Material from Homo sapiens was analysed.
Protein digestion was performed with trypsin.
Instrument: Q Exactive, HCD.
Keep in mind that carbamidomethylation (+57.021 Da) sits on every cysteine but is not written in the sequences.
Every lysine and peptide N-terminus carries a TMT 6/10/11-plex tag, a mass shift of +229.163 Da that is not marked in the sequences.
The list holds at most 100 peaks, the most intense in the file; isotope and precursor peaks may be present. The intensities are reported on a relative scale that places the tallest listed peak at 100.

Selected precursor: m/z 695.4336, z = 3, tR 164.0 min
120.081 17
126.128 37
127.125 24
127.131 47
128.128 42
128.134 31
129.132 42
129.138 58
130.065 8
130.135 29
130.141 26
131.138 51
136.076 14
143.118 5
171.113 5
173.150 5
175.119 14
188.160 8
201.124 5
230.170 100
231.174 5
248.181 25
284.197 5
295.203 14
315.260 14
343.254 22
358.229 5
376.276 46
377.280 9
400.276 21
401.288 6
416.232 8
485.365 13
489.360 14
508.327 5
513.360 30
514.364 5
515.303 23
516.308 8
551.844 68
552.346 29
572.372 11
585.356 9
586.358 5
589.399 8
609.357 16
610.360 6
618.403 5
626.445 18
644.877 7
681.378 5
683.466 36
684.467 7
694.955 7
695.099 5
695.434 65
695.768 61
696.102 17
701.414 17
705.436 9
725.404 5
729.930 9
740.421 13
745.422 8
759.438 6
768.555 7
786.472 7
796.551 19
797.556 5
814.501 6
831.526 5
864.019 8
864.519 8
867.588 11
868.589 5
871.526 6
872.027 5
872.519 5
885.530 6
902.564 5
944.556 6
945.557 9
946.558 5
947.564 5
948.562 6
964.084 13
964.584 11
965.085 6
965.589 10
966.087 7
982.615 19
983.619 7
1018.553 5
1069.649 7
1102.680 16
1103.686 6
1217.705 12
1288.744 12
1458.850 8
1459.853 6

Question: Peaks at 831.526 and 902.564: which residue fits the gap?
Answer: The separation is 71.038, consistent with alanine (A) at residue mass 71.037.

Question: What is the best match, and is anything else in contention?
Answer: LGLLGLAN[Deamidated]SLAIEGRK
Confidence in the match: high, 99%
Other contenders: none found

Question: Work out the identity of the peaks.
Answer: 230.170 = whole tag, 551.844 = y8^2, 695.434 = p^3, 695.768 = p^3+i, 129.138 = reporter, 131.138 = reporter, 127.131 = reporter, 376.276 = y1, 129.132 = reporter, 128.128 = reporter, 126.128 = reporter, 683.466 = b5, 128.134 = reporter, 513.360 = b3, 552.346 = y8^2+i, 130.135 = reporter, 130.141 = reporter, 127.125 = reporter, 343.254 = b1, 400.276 = b2, 982.615 = b8, 796.551 = b6, 626.445 = b4, 701.414 = y11^2, 696.102 = p^3+2i, 1102.680 = y8, 609.357 = y9^2, 315.260 = a1, 295.203 = y3^2, 485.365 = a3, 1217.705 = y9, 1288.744 = y10, 867.588 = b7, 572.372 = y3-NH3, 377.280 = y1+i, 729.930 = y12^2, 589.399 = y3, 1458.850 = y12, 684.467 = b5+i, 983.619 = b8+i, 768.555 = a6, 644.877 = y10^2, 786.472 = y13^2, 1069.649 = b9, 1103.686 = y8+i, 814.501 = y5-NH3, 871.526 = y15^2, 885.530 = y6-NH3, 1459.853 = y12+i, 831.526 = y5, 231.174 = whole tag+i, 171.113 = internal GL, 514.364 = y2-H2O, 868.589 = b7+i, 201.124 = internal SL, 872.027 = y15^2+i, 143.118 = internal GL-CO, 797.556 = b6+i, 508.327 = y7^2, 284.197 = internal GLL, 902.564 = y6

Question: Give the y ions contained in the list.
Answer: y1, y3, y5, y6, y7, y8, y9, y10, y11, y12, y13 and y15.

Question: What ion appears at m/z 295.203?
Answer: The peak at m/z 295.203 is the ion y3^2, which here means the last 3 residues (GRK), charge 2+.

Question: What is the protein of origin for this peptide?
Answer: Peroxisomal multifunctional enzyme type 2 (HSD17B4, P51659), residues 169 to 184.